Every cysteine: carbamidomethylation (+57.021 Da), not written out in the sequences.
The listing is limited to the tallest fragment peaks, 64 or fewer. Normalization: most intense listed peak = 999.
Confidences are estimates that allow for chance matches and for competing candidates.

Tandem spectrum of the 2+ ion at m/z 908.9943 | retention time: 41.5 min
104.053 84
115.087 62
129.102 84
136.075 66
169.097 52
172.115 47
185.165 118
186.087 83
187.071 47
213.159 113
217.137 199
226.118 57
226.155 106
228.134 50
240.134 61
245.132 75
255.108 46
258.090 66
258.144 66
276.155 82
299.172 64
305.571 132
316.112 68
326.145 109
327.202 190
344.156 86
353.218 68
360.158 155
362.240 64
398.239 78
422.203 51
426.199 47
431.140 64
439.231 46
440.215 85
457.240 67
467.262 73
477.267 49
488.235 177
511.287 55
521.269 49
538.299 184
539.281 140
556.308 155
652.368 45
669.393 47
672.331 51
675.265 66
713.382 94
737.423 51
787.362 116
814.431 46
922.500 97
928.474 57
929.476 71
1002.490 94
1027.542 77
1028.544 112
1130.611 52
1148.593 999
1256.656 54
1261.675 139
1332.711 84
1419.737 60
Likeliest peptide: VLNASAIPEGQFIDSKK [very high, 99%]
Modified residues: none
Calculated monoisotopic mass: 1815.9731 Da
Intensity explained: 51%
Cleavages seen: 10 of 16
Order taken from the database: V1-L2, P8-E9, G10-Q11, F12-I13, S15-K17
Peak labels: 1148.593 = y10; 327.202 = b3; 538.299 = b6-H2O; 556.308 = b6; 539.281 = b6-NH3; 1261.675 = y11; 185.165 = a2; 213.159 = b2; 922.500 = y8; 344.156 = internal-NASA; 129.102 = y1-H2O; 1332.711 = y12; 186.087 = internal-NA; 398.239 = b4; 467.262 = b5-H2O; 299.172 = internal-LNA; 362.240 = y3; 1419.737 = y13; 672.331 = internal-PEGQFI; 737.423 = y6; 228.134 = internal-LN; 477.267 = y4; 187.071 = internal-EG; 669.393 = b7; 652.368 = b7-NH3

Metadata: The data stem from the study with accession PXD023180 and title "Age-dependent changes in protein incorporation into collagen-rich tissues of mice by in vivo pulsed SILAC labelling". Biological source: Mus musculus. Sample details: treatment: pulsed SILAC heavy lysine diet. The protein sample was treated with trypsin for digestion. Fragmentation used: HCD.